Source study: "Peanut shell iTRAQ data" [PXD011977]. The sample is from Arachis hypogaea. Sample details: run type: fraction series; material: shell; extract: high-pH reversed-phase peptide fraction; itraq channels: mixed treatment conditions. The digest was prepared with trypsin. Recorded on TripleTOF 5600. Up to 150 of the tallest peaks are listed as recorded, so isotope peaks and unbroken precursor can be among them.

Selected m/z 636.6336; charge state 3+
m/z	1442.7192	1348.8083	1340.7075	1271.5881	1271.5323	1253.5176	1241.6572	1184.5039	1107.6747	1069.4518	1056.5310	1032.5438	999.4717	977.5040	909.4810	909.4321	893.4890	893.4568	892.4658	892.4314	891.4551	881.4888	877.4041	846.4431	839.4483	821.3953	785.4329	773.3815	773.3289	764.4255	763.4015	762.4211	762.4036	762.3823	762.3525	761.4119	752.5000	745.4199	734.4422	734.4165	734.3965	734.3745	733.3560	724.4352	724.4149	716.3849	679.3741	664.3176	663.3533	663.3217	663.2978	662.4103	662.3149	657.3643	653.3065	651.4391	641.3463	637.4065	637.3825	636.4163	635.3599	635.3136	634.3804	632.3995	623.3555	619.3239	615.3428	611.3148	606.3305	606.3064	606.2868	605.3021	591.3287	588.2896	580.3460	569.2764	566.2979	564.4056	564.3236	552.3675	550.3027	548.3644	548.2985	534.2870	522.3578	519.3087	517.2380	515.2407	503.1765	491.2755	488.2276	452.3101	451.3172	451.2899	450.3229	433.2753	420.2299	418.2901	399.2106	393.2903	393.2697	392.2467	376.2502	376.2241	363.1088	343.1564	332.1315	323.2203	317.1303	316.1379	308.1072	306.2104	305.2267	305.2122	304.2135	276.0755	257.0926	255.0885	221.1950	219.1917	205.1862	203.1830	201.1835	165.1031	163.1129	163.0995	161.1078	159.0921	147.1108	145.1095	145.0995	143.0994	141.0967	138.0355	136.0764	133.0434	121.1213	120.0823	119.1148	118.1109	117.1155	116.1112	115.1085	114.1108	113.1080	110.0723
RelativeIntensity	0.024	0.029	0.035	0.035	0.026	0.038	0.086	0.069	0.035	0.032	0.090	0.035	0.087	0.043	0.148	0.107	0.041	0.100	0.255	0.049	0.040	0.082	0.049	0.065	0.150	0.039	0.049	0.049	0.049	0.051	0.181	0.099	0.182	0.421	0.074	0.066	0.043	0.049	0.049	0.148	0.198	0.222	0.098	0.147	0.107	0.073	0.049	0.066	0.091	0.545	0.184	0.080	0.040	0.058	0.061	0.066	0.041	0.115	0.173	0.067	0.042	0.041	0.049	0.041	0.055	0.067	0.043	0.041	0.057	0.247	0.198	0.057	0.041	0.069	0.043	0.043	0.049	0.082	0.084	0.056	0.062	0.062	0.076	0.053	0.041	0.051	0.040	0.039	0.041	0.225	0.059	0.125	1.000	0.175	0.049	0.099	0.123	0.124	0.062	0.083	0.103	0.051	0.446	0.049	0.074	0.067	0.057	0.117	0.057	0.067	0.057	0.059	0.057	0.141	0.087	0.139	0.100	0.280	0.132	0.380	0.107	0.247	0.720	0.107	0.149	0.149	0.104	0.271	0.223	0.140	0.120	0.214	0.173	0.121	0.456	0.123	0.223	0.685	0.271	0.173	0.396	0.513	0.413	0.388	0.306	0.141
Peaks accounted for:
ion	m/z
y1 +K[iTRAQ8plex]	451.3172
y3 +SW	724.4352
y4 +D	839.4483
y4^2+	420.2299
y5 +C[Carbamidomethyl]	999.4717
b1 +[iTRAQ8plex]-A	376.2502
b2 +D	491.2755
b3 +D	606.3064
b4 +G	663.3217
b5 +V	762.4036
b8 +FC[Carbamidomethyl]D	1184.5039
b9 +S	1271.5323
b3-18	588.2896
b6-18	891.4551
b9-18	1253.5176
a5	734.3965
imm. C(cam)	133.0434
imm. W	159.0921
whole tag	305.2122
reporter	113.1080
reporter	114.1108
reporter	115.1085
reporter	116.1112
reporter	117.1155
reporter	118.1109
reporter	119.1148
reporter	121.1213
b5 M+1	763.4015
Peptide candidates:
1. [iTRAQ8plex]-ADDGVFC[Carbamidomethyl]DSWK[iTRAQ8plex] (prob. 99%)
Mods: an iTRAQ 8-plex tag on the N-terminus, carbamidomethylation on C7 and an iTRAQ 8-plex tag on K11
Monoisotopic mass: 1906.9345 Da
Order taken from the database: none